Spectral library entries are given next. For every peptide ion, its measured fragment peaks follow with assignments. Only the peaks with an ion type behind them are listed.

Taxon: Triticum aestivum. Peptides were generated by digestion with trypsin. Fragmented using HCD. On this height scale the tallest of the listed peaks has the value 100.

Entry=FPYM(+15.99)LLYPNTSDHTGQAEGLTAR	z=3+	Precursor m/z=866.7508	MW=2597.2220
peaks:
1) 110.072 / 37 (imm. H)
2) 120.081 / 33 (imm. F)
3) 136.076 / 43 (imm. Y)
4) 175.120 / 20 (y1)
5) 199.181 / 5 (internal LL-CO)
6) 212.103 / 7 (internal PN)
7) 217.134 / 29 (a2)
8) 227.176 / 6 (internal LL)
9) 233.130 / 26 (internal PY-CO)
10) 245.129 / 26 (b2)
11) 246.158 / 4 (y2)
12) 261.125 / 25 (internal PY)
13) 311.106 / 10 (internal YM(+15.99))
14) 313.151 / 6 (internal PNT)
15) 347.204 / 6 (y3)
16) 374.210 / 11 (internal M(+15.99)LL)
17) 390.182 / 4 (b3-H2O)
18) 424.190 / 14 (internal YM(+15.99)L)
19) 491.229 / 10 (b4-CH4SO)
20) 515.210 / 10 (internal PNTSD)
21) 517.312 / 18 (y5)
22) 521.244 / 19 (internal PYM(+15.99)L)
23) 555.223 / 15 (b4)
24) 561.788 / 9 (y11-H2O^2)
25) 570.795 / 10 (y11^2)
26) 604.317 / 4 (b5-CH4SO)
27) 634.331 / 11 (internal PYM(+15.99)LL)
28) 640.320 / 11 (a5)
29) 646.352 / 10 (y6)
30) 668.312 / 10 (b5)
31) 671.827 / 5 (y13^2)
32) 713.340 / 5 (y14-H2O^2)
33) 717.393 / 22 (y7)
34) 722.348 / 7 (y14^2)
35) 770.367 / 5 (y15-H2O^2)
36) 779.362 / 10 (y15^2)
37) 781.402 / 9 (b6)
38) 797.391 / 9 (internal PYM(+15.99)LLY)
39) 817.730 / 4 (y22^3)
40) 818.889 / 25 (y16-H2O^2)
41) 819.387 / 28 (y16-NH3^2)
42) 827.895 / 100 (y16^2)
43) 845.441 / 11 (y8)
44) 900.423 / 16 (y17-H2O^2)
45) 902.470 / 51 (y9)
46) 909.427 / 46 (y17^2)
47) 944.463 / 11 (b7)
48) 957.459 / 6 (y18-NH3^2)
49) 965.973 / 13 (y18^2)
50) 1003.519 / 47 (y10)
51) 1013.508 / 4 (y19-H2O^2)
52) 1022.509 / 12 (y19^2)
53) 1064.028 / 5 (y20-CH4SO^2)
54) 1096.032 / 4 (y20^2)
55) 1096.533 / 6 (y20^2 iso1)
56) 1140.579 / 24 (y11)
57) 1255.608 / 8 (y12)
58) 1342.641 / 10 (y13)
59) 1443.677 / 5 (y14)
60) 1557.712 / 4 (y15)
61) 1636.759 / 4 (y16-H2O)
62) 1654.788 / 29 (y16)
63) 1817.846 / 4 (y17)
Assignment confidence: near certain

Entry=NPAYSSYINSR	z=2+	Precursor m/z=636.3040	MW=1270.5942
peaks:
1) 136.076 / 53 (imm. Y)
2) 158.093 / 9 (y1-NH3)
3) 175.119 / 73 (y1)
4) 184.110 / 8 (a2)
5) 212.103 / 58 (b2)
6) 265.130 / 10 (b3-H2O)
7) 266.114 / 27 (b3-NH3)
8) 283.141 / 20 (b3)
9) 376.197 / 7 (y3)
10) 489.281 / 10 (y4)
11) 652.342 / 15 (y5)
12) 739.373 / 37 (y6)
13) 826.406 / 71 (y7)
14) 971.466 / 14 (y8-H2O)
15) 989.481 / 100 (y8)
16) 1060.506 / 29 (y9)
Assignment confidence: near certain